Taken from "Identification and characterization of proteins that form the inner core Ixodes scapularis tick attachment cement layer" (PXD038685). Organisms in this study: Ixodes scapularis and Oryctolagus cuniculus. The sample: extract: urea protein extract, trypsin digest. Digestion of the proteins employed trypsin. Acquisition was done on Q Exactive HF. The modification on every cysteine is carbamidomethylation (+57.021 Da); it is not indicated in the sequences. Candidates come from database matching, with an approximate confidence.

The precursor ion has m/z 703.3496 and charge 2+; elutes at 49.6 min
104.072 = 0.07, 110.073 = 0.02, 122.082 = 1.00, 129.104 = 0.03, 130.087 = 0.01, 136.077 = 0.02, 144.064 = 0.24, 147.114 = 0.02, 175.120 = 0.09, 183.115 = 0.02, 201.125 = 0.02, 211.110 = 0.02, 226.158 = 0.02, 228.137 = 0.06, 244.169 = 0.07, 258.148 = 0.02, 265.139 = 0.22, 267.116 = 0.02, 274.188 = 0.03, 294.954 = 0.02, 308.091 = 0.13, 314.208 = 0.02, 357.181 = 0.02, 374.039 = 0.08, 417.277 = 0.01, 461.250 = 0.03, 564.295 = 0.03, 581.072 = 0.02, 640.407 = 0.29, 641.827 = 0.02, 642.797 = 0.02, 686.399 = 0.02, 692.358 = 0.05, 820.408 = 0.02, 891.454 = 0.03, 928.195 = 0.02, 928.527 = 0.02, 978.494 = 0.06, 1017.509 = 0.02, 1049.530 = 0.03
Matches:
1) LNEASAQQQFNR | strong
PTMs: none; Formula: C58H92N20O21; Intensity explained: 14%; Cleavages seen: 8 of 11; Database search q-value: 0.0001
Marked peaks: y1 = 175.12 | y4 = 564.30 | y5 = 692.36 | y6 = 820.41 | y7 = 891.45 | y8 = 978.49 | y9 = 1049.53 | b2 = 228.14 | b3 = 357.18 | b2-17 = 211.11